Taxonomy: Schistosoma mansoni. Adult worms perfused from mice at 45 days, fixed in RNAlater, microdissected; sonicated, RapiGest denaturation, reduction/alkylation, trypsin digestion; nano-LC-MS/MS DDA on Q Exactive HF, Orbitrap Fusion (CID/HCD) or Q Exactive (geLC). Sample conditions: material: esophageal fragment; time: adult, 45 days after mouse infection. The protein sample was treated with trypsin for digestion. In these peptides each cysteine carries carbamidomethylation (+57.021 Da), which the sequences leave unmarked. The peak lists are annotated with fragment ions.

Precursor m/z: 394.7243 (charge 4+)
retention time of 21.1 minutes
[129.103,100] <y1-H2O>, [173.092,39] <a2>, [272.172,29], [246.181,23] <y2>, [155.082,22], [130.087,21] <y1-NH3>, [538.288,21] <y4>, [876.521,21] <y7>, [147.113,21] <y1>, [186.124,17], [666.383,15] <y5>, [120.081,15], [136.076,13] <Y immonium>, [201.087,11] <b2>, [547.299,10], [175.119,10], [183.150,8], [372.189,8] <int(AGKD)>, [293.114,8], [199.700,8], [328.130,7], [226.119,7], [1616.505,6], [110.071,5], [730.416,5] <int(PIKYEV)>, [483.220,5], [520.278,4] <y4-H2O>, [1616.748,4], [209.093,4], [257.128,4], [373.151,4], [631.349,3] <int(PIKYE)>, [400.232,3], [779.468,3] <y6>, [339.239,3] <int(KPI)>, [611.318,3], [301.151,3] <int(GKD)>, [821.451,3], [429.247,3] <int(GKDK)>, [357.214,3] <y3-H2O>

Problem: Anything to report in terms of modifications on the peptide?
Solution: No modifications to list.

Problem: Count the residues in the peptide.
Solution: Peptide length = 14 residues.

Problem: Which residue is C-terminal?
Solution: Residue: lysine (K).

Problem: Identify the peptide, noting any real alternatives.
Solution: AEAGKDKPIKYEVK
How sure: 99%

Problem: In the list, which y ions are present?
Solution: y1, y2, y4, y5, y6 and y7.